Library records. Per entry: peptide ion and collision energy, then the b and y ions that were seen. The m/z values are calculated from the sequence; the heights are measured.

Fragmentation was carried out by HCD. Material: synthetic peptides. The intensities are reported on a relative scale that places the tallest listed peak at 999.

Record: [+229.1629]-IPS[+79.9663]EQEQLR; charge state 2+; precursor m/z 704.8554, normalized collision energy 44
- 175.119	999 [y1]
- 288.203	70 [y2]
- 343.254	719 [b1]
- 416.262	200 [y3]
- 440.307	10 [b2]
- 545.304	60 [y4]
- 673.363	160 [y5]
- 802.405	50 [y6]

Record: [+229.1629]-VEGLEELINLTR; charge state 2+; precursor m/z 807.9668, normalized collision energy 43
- 175.119	549 [y1]
- 276.167	150 [y2]
- 329.239	380 [b1]
- 389.251	130 [y3]
- 458.281	440 [b2]
- 503.294	120 [y4]
- 515.303	330 [b3]
- 628.387	280 [b4]
- 729.462	280 [y6]
- 757.429	480 [b5]
- 858.504	330 [y7]
- 886.472	999 [b6]
- 987.547	70 [y8]
- 999.556	509 [b7]
- 1100.631	60 [y9]
- 1112.640	90 [b8]
- 1157.652	310 [y10]
- 1226.683	80 [b9]
- 1286.695	230 [y11]

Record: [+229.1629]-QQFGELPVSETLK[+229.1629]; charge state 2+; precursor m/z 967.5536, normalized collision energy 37
- 358.229	629 [b1]
- 376.276	599 [y1]
- 486.287	539 [b2]
- 489.360	260 [y2]
- 590.407	300 [y3]
- 633.356	230 [b3]
- 690.377	220 [b4]
- 719.450	100 [y4]
- 806.482	290 [y5]
- 819.420	999 [b5]
- 905.551	70 [y6]
- 932.504	529 [b6]
- 1002.603	589 [y7]
- 1029.557	50 [b7]
- 1115.687	100 [y8]
- 1128.625	80 [b8]
- 1215.657	30 [b9]
- 1244.730	20 [y9]
- 1301.751	90 [y10]
- 1344.700	40 [b10]
- 1445.747	20 [b11]
- 1448.820	50 [y11]
- 1558.831	20 [b12]
- 1576.878	30 [y12]

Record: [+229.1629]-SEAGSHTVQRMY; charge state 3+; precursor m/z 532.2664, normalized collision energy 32
- 182.081	50 [y1]
- 313.122	10 [y2]
- 317.202	20 [b1]
- 399.202	10 [y6++]
- 399.701	270 [b6++]
- 446.245	160 [b2]
- 450.225	250 [b7++]
- 467.732	140 [y7++]
- 469.223	60 [y3]
- 499.759	40 [b8++]
- 517.282	90 [b3]
- 539.759	10 [y9++]
- 563.788	50 [b9++]
- 574.303	330 [b4]
- 597.281	330 [y4]
- 639.798	40 [y11++]
- 641.839	30 [b10++]
- 661.335	899 [b5]
- 696.350	619 [y5]
- 707.359	10 [b11++]
- 797.397	999 [y6]
- 798.394	400 [b6]
- 934.456	70 [y7]
- 1078.510	20 [y9]

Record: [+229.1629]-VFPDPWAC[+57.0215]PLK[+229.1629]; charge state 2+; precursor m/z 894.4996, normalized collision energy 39
- 329.239	999 [b1]
- 376.276	430 [y1]
- 476.307	659 [b2]
- 489.360	50 [y2]
- 550.810	60 [y7++]
- 573.360	20 [b3]
- 586.413	819 [y3]
- 656.850	10 [y9++]
- 688.387	859 [b4]
- 730.384	20 [y10++]
- 746.443	350 [y4]
- 785.440	20 [b5]
- 817.480	200 [y5]
- 971.519	40 [b6]
- 1003.560	50 [y6]
- 1042.556	50 [b7]
- 1100.612	519 [y7]
- 1202.587	40 [b8]
- 1215.639	30 [y8]
- 1312.692	100 [y9]
- 1459.760	30 [y10]

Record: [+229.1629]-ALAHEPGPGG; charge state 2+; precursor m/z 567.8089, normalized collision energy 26
- 230.114	170 [y3]
- 287.135	60 [y4]
- 301.207	10 [b1]
- 376.219	60 [b5++]
- 384.188	769 [y5]
- 414.291	20 [b2]
- 424.745	60 [b6++]
- 453.256	130 [b7++]
- 485.328	70 [b3]
- 501.782	30 [b8++]
- 513.230	40 [y6]
- 530.293	70 [b9++]
- 622.387	160 [b4]
- 650.289	10 [y7]
- 751.430	999 [b5]
- 905.504	100 [b7]

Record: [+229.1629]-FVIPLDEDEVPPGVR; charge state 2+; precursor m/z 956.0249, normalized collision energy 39
- 175.119	160 [y1]
- 274.187	20 [y2]
- 331.209	10 [y3]
- 377.239	769 [b1]
- 428.262	50 [y4]
- 476.307	999 [b2]
- 525.314	360 [y5]
- 589.391	490 [b3]
- 624.383	160 [y6]
- 753.425	190 [y7]
- 799.528	20 [b5]
- 868.452	40 [y8]
- 914.555	40 [b6]
- 997.495	110 [y9]
- 1112.522	20 [y10]
- 1158.624	20 [b8]
- 1225.606	10 [y11]
- 1287.667	30 [b9]
- 1322.659	180 [y12]
- 1386.735	10 [b10]
- 1435.743	30 [y13]
- 1534.811	10 [y14]

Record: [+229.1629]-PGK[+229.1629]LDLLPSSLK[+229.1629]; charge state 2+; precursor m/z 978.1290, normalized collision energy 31
- 376.276	424 [y1]
- 384.244	27 [b2]
- 489.360	106 [y2]
- 541.852	18 [b6++]
- 576.392	115 [y3]
- 598.394	62 [b7++]
- 663.424	35 [y4]
- 733.953	53 [b10++]
- 741.502	195 [b3]
- 760.477	884 [y5]
- 790.495	62 [b11++]
- 854.586	159 [b4]
- 873.561	177 [y6]
- 969.613	999 [b5]
- 986.645	539 [y7]
- 1082.697	283 [b6]
- 1101.672	195 [y8]
- 1195.781	725 [b7]
- 1214.756	150 [y9]
- 1292.834	27 [b8]
- 1379.866	53 [b9]
- 1466.898	35 [b10]
- 1579.982	62 [b11]

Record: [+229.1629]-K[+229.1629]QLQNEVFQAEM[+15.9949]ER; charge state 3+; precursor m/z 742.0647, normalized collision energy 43
- 175.119	589 [y1]
- 294.218	270 [b1++]
- 304.162	190 [y2]
- 326.142	20 [y5++]
- 358.247	609 [b2++]
- 414.789	310 [b3++]
- 451.197	30 [y3]
- 478.818	470 [b4++]
- 535.840	609 [b5++]
- 587.428	150 [b1]
- 600.361	999 [b6++]
- 649.895	350 [b7++]
- 651.277	30 [y5]
- 715.487	100 [b2]
- 723.429	110 [b8++]
- 779.335	10 [y6]
- 787.459	60 [b9++]
- 828.571	50 [b3]
- 926.404	20 [y7]
- 956.629	40 [b4]
- 1070.672	40 [b5]
- 1199.715	50 [b6]
- 1298.783	10 [b7]

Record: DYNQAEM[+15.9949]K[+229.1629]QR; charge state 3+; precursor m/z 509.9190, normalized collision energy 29
- 175.119	140 [y1]
- 279.098	190 [b2]
- 303.178	30 [y2]
- 330.721	30 [y3++]
- 393.140	50 [b3]
- 404.239	110 [y4++]
- 468.760	260 [y5++]
- 504.279	739 [y6++]
- 568.308	420 [y7++]
- 625.330	999 [y8++]
- 706.861	30 [y9++]

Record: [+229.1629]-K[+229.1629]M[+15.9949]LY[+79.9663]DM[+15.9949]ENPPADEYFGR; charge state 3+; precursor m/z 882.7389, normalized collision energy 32
- 175.119	120 [y1]
- 232.140	90 [y2]
- 294.218	110 [b1++]
- 367.735	70 [b2++]
- 379.209	80 [y3]
- 424.277	50 [b3++]
- 477.719	140 [y8++]
- 526.246	999 [y9++]
- 542.272	170 [y4]
- 545.792	80 [b4++]
- 583.267	40 [y10++]
- 587.428	80 [b1]
- 603.306	709 [b5++]
- 671.315	410 [y5]
- 676.823	110 [b6++]
- 741.345	150 [b7++]
- 786.342	80 [y6]
- 798.366	519 [b8++]
- 857.379	100 [y7]
- 895.419	30 [b10++]
- 954.432	480 [y8]
- 988.451	40 [b12++]
- 1051.484	949 [y9]
- 1165.527	210 [y10]
- 1294.570	80 [y11]
- 1441.605	70 [y12]
- 1595.725	30 [b8]

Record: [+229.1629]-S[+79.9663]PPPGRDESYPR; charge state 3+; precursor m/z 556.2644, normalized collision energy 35
- 175.119	120 [y1]
- 272.172	40 [y2]
- 397.169	380 [b1]
- 435.235	10 [y3]
- 451.228	20 [b6++]
- 508.742	20 [b7++]
- 522.267	80 [y4]
- 538.760	50 [y9++]
- 573.263	20 [b8++]
- 587.286	100 [y10++]
- 591.274	10 [b3]
- 616.779	10 [b9++]
- 635.812	999 [y11++]
- 651.310	60 [y5]
- 745.348	10 [b5]
- 766.337	40 [y6]

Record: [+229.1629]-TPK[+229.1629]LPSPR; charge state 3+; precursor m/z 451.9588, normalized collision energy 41
- 175.119	440 [y1]
- 272.172	220 [y2]
- 331.218	589 [b1]
- 359.204	70 [y3]
- 393.268	989 [b3++]
- 449.810	859 [b4++]
- 456.257	649 [y4]
- 463.803	30 [y6++]
- 498.336	50 [b5++]
- 512.329	999 [y7++]
- 541.852	270 [b6++]
- 569.341	210 [y5]
- 590.379	140 [b7++]
- 1023.651	150 [y7]